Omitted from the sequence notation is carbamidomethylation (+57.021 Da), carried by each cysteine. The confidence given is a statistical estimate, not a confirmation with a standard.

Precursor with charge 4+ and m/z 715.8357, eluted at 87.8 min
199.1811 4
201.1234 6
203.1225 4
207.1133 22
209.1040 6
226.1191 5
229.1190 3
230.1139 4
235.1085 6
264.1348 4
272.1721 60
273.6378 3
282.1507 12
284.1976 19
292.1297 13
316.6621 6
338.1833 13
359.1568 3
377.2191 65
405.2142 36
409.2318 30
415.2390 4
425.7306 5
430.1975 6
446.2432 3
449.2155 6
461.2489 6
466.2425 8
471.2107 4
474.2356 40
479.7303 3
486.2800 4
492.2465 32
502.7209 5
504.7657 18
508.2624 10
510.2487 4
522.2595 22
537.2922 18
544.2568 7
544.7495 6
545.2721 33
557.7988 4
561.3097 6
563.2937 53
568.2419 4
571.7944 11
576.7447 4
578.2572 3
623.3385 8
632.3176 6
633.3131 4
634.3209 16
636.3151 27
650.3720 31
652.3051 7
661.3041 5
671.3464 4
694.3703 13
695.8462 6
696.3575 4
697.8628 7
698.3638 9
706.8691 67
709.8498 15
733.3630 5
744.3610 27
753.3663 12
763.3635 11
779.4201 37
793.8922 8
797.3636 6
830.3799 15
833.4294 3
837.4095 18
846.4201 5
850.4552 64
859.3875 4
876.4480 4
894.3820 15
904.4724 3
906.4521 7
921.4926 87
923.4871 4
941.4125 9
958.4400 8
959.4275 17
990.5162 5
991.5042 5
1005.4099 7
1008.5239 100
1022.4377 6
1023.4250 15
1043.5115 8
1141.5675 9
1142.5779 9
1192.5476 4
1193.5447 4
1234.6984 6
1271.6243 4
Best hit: AIVMAHAPDHVEFSVSFQD(-h2o)M(ox)SPQYR
Posterior probability: 0.45
Next best: AIVMAHAPDHVEFSVSFQDM(ox)S(-h2o)PQYR (0.25); AIVMAHAPDHVEFS(-h2o)VSFQDM(ox)SPQYR (0.15)
Observed mass: 2859.314 Da
Fragment assignments (best match):
273.6378: y4-NH3++
282.1507: y4++
284.1976: b3
316.6621: y5-H2O++
338.1833: y2
415.2390: b4
449.2155: y3-NH3
466.2425: y3
486.2800: b5
502.7209: y8-H2O++
522.2595: b10++
563.2937: y4
571.7944: b11++
576.7447: y9-NH3++
578.2572: internal-PDHVE
623.3385: b6
632.3176: y5-H2O
636.3151: b12++
652.3051: y16+++
694.3703: b7
709.8498: b13++
733.3630: y6-CH4SO
744.3610: b14-H2O++
753.3663: b14++
793.8922: b15-H2O++
797.3636: y6
830.3799: y7-CH4SO
837.4095: b16-H2O++
846.4201: b16++
894.3820: y7
906.4521: b9
958.4400: y8-CH4SO
1005.4099: y8-NH3
1022.4377: y8
1043.5115: b10
1142.5779: b11
1192.5476: y10-CH4SO
1193.5447: y10-CH4SO isotope
1271.6243: b12

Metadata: The sample comes from Bombyx mori. Recorded for this sample: material: whole animal; time: egg, freshly laid (white); stage: egg. Peptides were generated by digestion with trypsin. Which instrument and fragmentation? Orbitrap Exploris 480 and HCD.